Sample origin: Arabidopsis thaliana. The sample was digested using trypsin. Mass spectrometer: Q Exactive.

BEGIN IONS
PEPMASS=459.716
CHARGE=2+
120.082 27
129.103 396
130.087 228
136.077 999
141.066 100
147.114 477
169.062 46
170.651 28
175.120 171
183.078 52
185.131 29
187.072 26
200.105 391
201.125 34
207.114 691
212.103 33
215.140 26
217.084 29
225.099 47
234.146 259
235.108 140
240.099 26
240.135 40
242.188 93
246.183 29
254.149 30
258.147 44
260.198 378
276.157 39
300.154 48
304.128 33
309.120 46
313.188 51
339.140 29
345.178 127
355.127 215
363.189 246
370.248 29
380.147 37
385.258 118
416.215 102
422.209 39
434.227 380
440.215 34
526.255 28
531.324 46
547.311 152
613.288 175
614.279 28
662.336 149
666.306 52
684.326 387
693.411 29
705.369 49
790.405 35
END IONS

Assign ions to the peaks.
m/z 129.103: y1-H2O
m/z 130.087: y1-NH3
m/z 136.077: imm Y
m/z 147.114: y1
m/z 207.114: a2
m/z 217.084: ES internal
m/z 234.146: y2
m/z 235.108: b2
m/z 345.178: y3-H2O
m/z 363.189: y3
m/z 380.147: SYE internal
m/z 526.255: y4
m/z 613.288: y5
m/z 684.326: y6

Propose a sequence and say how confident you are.
AYASYESK
Match confidence: confident

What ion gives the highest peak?
At m/z 136.077 the ion is imm Y, which denotes the immonium ion of tyrosine.

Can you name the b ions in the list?
b2.